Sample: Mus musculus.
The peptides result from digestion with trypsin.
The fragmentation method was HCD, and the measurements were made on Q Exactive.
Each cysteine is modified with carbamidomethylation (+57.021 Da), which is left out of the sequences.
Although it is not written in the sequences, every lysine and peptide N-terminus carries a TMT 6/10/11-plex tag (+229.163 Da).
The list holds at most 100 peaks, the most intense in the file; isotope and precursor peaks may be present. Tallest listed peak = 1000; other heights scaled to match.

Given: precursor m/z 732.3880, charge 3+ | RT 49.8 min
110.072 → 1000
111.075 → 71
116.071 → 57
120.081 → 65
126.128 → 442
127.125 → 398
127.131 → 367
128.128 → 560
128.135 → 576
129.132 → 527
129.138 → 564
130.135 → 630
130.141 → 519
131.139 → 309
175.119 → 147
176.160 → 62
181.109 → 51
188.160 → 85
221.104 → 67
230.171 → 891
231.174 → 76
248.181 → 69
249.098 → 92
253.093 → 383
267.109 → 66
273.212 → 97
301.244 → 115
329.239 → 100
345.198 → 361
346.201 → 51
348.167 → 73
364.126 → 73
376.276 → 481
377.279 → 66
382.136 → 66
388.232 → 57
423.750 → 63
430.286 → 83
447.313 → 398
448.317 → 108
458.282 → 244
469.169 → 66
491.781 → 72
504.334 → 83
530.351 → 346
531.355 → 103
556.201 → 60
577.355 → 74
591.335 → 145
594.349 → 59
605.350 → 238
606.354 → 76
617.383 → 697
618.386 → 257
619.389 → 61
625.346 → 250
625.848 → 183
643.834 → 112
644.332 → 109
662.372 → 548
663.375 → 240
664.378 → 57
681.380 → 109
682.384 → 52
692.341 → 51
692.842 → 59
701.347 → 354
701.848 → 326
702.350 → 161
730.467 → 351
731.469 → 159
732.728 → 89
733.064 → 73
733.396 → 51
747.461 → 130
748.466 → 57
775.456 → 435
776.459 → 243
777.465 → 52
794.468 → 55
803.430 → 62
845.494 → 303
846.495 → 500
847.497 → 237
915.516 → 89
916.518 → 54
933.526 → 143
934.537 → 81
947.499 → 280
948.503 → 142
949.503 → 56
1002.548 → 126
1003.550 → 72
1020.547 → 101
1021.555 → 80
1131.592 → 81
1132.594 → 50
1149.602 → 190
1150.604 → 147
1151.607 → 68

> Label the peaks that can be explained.
* 376.276 = y1 +K
* 447.313 = y2 +A
* 594.349 = y3 +M(ox)
* 681.380 = y4 +S
* 794.468 = y5 +L
* 345.198 = b1 +D
* 458.282 = b2 +L
* 605.350 = b3 +F
* 662.372 = b4 +G
* 775.456 = b5 +L
* 846.495 = b6 +A
* 933.526 = b7 +S
* 1149.602 = b9 +SE
* 643.834 = b10²⁺ +H
* 701.347 = b11²⁺ +D
* 530.351 = y3-CH4SO
* 617.383 = y4-CH4SO
* 663.375 = y4-H2O
* 730.467 = y5-CH4SO
* 845.494 = y6-CH4SO
* 915.516 = b7-H2O
* 1002.548 = b8-H2O
* 1131.592 = b9-H2O
* 692.341 = b11-H2O²⁺
* 430.286 = a2
* 577.355 = a3
* 747.461 = a5
* 249.098 = internal EH-H2O
* 253.093 = internal HD
* 267.109 = internal EH
* 364.126 = internal EHD-H2O
* 382.136 = internal EHD
* 469.169 = internal SEHD
* 110.072 = Imm-H
* 120.081 = Imm-F
* 230.171 = intact tag
* 126.128 = reporter ion
* 127.125 = reporter ion
* 127.131 = reporter ion
* 128.128 = reporter ion
* 128.135 = reporter ion
* 129.132 = reporter ion
* 129.138 = reporter ion
* 130.135 = reporter ion
* 130.141 = reporter ion
* 131.139 = reporter ion
* 111.075 = Imm-H iso1
* 231.174 = intact tag iso1
* 346.201 = b1 iso1
* 377.279 = y1 iso1
* 448.317 = y2 iso1
* 531.355 = y3-CH4SO iso1
* 606.354 = b3 iso1
* 618.386 = y4-CH4SO iso1
* 619.389 = y4-CH4SO iso2
* 644.332 = b10²⁺ iso1
* 664.378 = y4-H2O iso1
* 682.384 = y4 iso1
* 692.842 = b11-H2O²⁺ iso1
* 701.848 = b11²⁺ iso1
* 702.350 = b11²⁺ iso2
* 731.469 = y5-CH4SO iso1
* 748.466 = a5 iso1
* 776.459 = b5 iso1
* 777.465 = b5 iso2
* 847.497 = b6 iso1
* 916.518 = b7-H2O iso1
* 934.537 = b7 iso1
* 1003.550 = b8-H2O iso1
* 1132.594 = b9-H2O iso1
* 1150.604 = b9 iso1
* 1151.607 = b9 iso2

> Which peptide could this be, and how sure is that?
1. DLFGLASSEHDLSM(ox)AK: 0.99